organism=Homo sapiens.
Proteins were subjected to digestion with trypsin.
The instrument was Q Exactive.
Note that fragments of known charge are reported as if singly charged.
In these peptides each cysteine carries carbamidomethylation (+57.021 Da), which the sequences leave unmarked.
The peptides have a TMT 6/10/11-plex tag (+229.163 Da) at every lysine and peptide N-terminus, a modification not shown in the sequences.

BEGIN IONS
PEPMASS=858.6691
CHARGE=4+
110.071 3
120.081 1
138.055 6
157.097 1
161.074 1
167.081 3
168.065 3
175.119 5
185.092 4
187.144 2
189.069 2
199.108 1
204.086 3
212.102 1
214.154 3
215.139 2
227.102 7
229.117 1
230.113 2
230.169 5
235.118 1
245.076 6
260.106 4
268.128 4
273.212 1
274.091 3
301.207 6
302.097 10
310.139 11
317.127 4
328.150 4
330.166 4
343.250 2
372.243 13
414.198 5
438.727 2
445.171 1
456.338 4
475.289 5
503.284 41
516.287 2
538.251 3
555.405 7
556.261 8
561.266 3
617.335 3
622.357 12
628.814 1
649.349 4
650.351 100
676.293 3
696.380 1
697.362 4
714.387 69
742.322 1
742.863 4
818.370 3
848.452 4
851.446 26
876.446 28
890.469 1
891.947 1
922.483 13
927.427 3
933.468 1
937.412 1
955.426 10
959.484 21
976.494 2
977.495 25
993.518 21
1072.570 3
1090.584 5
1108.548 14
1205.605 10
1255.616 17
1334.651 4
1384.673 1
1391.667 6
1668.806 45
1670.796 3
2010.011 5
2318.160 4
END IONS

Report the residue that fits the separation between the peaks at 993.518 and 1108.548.
Peak-to-peak difference 115.030; matches aspartate (D), residue mass 115.027.

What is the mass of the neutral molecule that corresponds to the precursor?
That works out to 3430.647 Da: (m/z − 1.00728) × 4.

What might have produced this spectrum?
{"AAMFPETLDEGMQIPSTQFDAAHPTNVQR": 0.99}

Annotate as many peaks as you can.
[(110.071, "imm H"), (120.081, "imm F"), (157.097, "internal PS-CO"), (161.074, "internal GM-CO"), (167.081, "internal PS-H2O"), (175.119, "y1"), (185.092, "internal PS"), (187.144, "internal TL-CO"), (189.069, "internal GM"), (199.108, "internal PT"), (212.102, "internal TQ-H2O"), (215.139, "internal TL"), (227.102, "internal PE"), (229.117, "internal LD"), (230.113, "internal TQ"), (230.169, "cleaved tag"), (235.118, "internal HP"), (245.076, "internal DE"), (260.106, "internal MQ"), (273.212, "a1"), (301.207, "b1"), (302.097, "internal DEG"), (310.139, "internal PET-H2O"), (317.127, "internal GMQ"), (328.150, "internal PET"), (330.166, "internal TLD"), (372.243, "b2"), (414.198, "internal PSTQ"), (475.289, "a3"), (503.284, "b3"), (516.287, "y4"), (556.261, "internal PETLD"), (561.266, "internal PSTQF"), (617.335, "y5"), (622.357, "a4"), (650.351, "b4"), (676.293, "internal PSTQFD"), (696.380, "y6-H2O"), (697.362, "y6-NH3"), (714.387, "y6"), (742.863, "y13²⁺"), (848.452, "a6"), (851.446, "y7"), (876.446, "b6"), (922.483, "y8"), (959.484, "b7-H2O"), (976.494, "y9-NH3"), (977.495, "b7"), (993.518, "y9"), (1072.570, "b8-H2O"), (1090.584, "b8"), (1108.548, "y10"), (1205.605, "b9"), (1255.616, "y11"), (1334.651, "b10"), (1391.667, "b11"), (1668.806, "y15")]

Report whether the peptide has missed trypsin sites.
No, none.

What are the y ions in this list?
y1, y4, y5, y6, y7, y8, y9, y10, y11, y13 and y15.

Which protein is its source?
Catenin beta-1 (CTNNB1, P35222), residues 96 to 124.

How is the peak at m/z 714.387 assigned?
The peak at m/z 714.387 is assigned to y6, which represents the last 6 residues (PTNVQR), charge 1+.